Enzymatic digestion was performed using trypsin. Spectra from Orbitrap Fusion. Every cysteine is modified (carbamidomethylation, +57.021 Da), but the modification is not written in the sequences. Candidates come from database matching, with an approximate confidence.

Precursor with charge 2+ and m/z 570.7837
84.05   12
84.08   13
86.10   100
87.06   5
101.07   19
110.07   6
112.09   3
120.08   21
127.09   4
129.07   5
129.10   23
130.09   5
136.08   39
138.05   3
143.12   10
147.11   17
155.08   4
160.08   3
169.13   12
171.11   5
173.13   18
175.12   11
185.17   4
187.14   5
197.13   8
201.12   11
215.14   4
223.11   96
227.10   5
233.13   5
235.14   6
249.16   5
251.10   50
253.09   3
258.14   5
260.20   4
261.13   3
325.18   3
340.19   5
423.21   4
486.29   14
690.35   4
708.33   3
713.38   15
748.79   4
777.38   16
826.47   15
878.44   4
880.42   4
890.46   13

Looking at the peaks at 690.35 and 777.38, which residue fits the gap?
It works out to 87.03, which fits serine (S) (residue mass 87.03).

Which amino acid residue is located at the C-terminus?
It is lysine (K).

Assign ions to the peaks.
147.11 → y1
260.20 → y2
486.29 → y4
690.35 → y6
777.38 → y7
890.46 → y8
251.10 → b2
129.10 → y1-H2O
130.09 → y1-NH3
713.38 → y7-CH4SO
826.47 → y8-CH4SO
223.11 → a2
173.13 → internal LS-CO
201.12 → internal LS
227.10 → internal PE
258.14 → internal LSG
340.19 → internal PEL
84.05 → E-H2O immonium
84.08 → K-NH3 immonium
86.10 → L/I immonium
136.08 → Y immonium

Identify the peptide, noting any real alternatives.
SYLSGM(ox)PELK (99%)

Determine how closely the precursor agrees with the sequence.
Referenced to the computed m/z of 570.7839, the error is -0.4 ppm.